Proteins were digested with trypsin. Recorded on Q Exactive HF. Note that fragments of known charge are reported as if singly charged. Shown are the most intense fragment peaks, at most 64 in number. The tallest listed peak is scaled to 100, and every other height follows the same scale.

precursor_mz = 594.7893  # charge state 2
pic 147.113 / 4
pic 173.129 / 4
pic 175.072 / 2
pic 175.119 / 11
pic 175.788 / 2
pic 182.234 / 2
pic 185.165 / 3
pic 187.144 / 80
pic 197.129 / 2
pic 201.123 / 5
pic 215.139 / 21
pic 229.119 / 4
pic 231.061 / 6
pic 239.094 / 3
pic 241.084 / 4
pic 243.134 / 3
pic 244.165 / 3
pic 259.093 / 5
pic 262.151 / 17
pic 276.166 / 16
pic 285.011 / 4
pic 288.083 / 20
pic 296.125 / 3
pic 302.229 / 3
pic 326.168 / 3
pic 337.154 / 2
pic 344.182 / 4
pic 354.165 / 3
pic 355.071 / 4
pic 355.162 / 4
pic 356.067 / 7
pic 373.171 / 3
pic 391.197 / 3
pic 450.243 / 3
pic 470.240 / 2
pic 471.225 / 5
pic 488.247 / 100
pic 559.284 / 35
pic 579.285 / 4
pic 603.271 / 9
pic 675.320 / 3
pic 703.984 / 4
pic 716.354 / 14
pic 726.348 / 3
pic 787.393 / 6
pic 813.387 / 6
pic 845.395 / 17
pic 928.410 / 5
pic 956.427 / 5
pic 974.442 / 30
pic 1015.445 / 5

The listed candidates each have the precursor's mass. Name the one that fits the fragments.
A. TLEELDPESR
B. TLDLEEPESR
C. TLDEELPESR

Answer: A (TLEELDPESR).

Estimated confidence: firm
Fragment ions: 488.247 y4, 187.144 a2, 974.442 y8, 215.139 b2, 845.395 y7, 262.151 y2, 716.354 y6, 175.119 y1, 603.271 y5, 259.093 internal EE, 471.225 y4-NH3, 201.123 internal LD-CO, 956.427 y8-H2O, 241.084 internal EE-H2O, 229.119 internal LD, 344.182 b3, 326.168 b3-H2O, 243.134 internal LE, 391.197 y3, 197.129 b2-H2O, 470.240 y4-H2O